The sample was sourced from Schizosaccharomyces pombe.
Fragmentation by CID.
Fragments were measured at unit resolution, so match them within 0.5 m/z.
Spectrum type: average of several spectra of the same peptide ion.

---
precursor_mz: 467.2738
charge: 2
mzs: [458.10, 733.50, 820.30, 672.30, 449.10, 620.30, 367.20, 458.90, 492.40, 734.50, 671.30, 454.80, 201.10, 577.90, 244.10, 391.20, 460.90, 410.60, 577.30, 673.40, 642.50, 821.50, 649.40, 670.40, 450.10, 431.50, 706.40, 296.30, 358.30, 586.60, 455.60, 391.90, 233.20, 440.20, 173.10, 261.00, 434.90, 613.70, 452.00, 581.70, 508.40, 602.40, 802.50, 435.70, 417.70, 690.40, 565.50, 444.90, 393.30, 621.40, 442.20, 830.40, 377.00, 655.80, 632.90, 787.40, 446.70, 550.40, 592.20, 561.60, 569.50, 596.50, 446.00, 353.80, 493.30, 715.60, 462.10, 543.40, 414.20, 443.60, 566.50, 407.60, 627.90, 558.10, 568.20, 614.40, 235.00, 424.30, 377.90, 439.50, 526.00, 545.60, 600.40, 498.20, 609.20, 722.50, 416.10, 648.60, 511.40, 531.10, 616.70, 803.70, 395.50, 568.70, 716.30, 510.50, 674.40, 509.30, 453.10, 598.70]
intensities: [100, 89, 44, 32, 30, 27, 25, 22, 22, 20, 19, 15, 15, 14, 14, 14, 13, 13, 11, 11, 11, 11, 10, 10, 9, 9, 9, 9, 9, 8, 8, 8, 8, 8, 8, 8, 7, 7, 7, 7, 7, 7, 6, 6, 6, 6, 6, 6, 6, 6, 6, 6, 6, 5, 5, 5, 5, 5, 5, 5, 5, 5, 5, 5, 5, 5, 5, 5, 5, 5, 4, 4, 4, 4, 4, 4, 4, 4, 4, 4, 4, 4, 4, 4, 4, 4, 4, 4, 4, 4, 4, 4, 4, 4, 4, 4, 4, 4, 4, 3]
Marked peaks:
ion	m/z
y2 +PK	244.10
y3 +F	391.20
y4 +T	492.40
y5 +Q	620.30
y6 +L	733.50
y6++	367.20
y7 +S	820.30
b2 +IS	201.10
b4 +LQ	442.20
b6 +TF	690.40
b7 +P	787.40
b4-H2O	424.30
b6-H2O	672.30
a2	173.10
parent-H2O++	458.10
y4 13C	493.30
y5 13C	621.40
b6-H2O 13C	673.40
y6 13C	734.50
Hits: {"ISLQTFPK": 0.99}
Modified residues: none
Intensity explained: 45%
Backbone bonds with an ion: 7 of 7
Taxon: Schizosaccharomyces pombe
Order not shown by the fragments: none